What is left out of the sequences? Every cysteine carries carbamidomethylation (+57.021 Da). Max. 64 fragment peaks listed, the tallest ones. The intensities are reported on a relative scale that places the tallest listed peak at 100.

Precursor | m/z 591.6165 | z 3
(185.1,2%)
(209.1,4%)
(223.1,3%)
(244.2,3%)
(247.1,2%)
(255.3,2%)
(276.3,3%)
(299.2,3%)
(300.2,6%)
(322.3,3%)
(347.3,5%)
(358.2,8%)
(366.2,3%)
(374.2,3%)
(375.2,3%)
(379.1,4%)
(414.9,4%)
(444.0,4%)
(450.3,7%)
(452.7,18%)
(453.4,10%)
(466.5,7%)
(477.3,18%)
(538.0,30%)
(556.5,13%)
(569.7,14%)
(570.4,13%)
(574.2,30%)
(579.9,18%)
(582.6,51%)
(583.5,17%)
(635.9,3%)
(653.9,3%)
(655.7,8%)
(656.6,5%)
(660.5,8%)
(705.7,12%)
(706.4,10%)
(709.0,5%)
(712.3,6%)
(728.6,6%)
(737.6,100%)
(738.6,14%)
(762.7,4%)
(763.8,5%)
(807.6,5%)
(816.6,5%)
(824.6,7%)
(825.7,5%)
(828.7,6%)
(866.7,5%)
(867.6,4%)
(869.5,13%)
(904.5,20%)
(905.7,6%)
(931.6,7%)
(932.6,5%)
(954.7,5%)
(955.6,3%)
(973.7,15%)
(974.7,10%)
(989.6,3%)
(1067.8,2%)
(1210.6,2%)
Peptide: YK(+8.01)YDGAYPDEIQHR(+10.01)
Confidence: 99%
Could also be: none close
Mods: a heavy SILAC label on K2 and a heavy SILAC label on R14 | Molecular formula: C67[13C]12H111N15[15N]6O25 | Theoretical neutral mass: 1771.8285 Da | Error: -0.4 ppm | Cleavages seen: 10 of 13 | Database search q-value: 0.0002 | Species: Staphylococcus aureus | Observed mass: 1771.828 Da | Residues whose order the peaks leave open: Y1-K2, D4-G5, D9-E10
Peak assignments:
m/z 185.1: y1 +R(+10.01)
m/z 322.3: y2 +H
m/z 450.3: y3 +Q
m/z 807.6: y6 +DEI
m/z 904.5: y7 +P
m/z 452.7: y7++
m/z 1067.8: y8 +Y
m/z 569.7: y9++ +A
m/z 655.7: y11++ +DG
m/z 737.6: y12++ +Y
m/z 300.2: b2 +YK(+8.01)
m/z 706.4: b6
m/z 869.5: b7 +Y
m/z 1210.6: b10 +PDE
m/z 905.7: y7 isotope

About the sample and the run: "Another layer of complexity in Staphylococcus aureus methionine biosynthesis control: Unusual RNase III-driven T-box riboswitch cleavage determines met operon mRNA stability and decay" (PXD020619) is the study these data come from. The sample comes from Staphylococcus aureus subsp. aureus str. Newman. Sample conditions: strain: Newman; material: cells; medium: chemically defined medium without methionine; treatment: methionine addition after methionine deprivation; dose: 10 mM methionine. Cleaved with trypsin. The fragment scans are low resolution (about ±0.5 m/z).